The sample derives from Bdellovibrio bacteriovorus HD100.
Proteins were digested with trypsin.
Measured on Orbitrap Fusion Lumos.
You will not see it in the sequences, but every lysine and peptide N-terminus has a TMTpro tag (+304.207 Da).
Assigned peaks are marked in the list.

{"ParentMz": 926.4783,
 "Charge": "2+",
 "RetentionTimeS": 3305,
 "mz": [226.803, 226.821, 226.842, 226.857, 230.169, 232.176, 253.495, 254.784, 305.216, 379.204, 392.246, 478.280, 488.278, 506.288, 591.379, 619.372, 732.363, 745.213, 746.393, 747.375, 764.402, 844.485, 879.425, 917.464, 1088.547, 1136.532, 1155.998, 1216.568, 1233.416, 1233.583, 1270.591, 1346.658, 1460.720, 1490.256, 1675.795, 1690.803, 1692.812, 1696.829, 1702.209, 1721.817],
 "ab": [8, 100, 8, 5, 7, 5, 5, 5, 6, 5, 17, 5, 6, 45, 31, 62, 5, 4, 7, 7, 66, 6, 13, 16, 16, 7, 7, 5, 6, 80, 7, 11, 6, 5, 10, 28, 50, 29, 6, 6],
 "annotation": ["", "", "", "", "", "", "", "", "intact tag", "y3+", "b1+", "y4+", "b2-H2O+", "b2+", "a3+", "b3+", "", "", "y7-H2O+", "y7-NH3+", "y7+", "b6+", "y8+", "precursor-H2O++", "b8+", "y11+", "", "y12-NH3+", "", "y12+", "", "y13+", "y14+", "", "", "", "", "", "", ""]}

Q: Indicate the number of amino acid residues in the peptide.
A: Its length is 15 residues.

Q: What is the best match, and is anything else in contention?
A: SNLPGAEDQGTVGFR
Probability: 99%